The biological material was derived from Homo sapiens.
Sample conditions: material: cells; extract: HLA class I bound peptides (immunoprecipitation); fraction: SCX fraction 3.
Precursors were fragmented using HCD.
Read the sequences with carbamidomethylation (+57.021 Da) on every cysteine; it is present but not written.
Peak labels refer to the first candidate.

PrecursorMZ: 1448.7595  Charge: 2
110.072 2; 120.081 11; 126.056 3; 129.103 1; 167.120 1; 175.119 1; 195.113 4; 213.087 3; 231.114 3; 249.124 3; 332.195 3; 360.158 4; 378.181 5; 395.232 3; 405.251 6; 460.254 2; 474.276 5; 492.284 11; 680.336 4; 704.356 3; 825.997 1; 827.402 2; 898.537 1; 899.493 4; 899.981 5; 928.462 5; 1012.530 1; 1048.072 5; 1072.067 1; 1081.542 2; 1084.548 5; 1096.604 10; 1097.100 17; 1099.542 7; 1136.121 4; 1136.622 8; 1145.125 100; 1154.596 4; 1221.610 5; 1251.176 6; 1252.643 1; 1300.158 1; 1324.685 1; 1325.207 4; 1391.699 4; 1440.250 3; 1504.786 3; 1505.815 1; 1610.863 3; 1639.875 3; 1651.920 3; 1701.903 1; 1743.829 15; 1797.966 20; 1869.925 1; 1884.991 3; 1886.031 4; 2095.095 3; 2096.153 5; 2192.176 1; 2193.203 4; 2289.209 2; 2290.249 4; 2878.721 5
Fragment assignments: immonium H (110.072), immonium F (120.081), y1-18 (129.103), int PP-28 (167.120), int PP (195.113), int PD (213.087), b2-18 (231.114), b2 (249.124), y3 (332.195), int FPD (360.158), b3-18 (378.181), int PPLS (395.232), int PPPL (405.251), y4 (460.254), int PPPLS (492.284), y6 (680.336), y7 (827.402), y17^2 (899.493), y8 (928.462), b9 (1012.530), y20^2 (1048.072), b10-18 (1081.542), y10 (1084.548), y21^2 (1096.604), y21^2 13C (1097.100), b10 (1099.542), y22-18^2 (1136.121), y22-17^2 (1136.622), y22^2 (1145.125), y11 (1221.610), y24^2 (1251.176), y25^2 (1324.685), y13 (1391.699), prec-17^2 (1440.250), y14 (1504.786), b14 (1505.815), y17 (1797.966), y18 (1884.991), y20 (2095.095), y21 (2192.176), y22 (2289.209)
Proposed peptide: FTFPDPPPLSPPVLGLHGVTFGYQGQK (99%)
PTMs: none | Elemental formula: C139H202N32O36 | Bonds covered: 16 of 26 | Protein's organism: Homo sapiens | Neutral mass: 2895.504 Da | Order not shown by the fragments: F1-T2, P4-D5, P8-L9, P11-V13, G15-L16, G18-V19, G22-Y23, G25-K27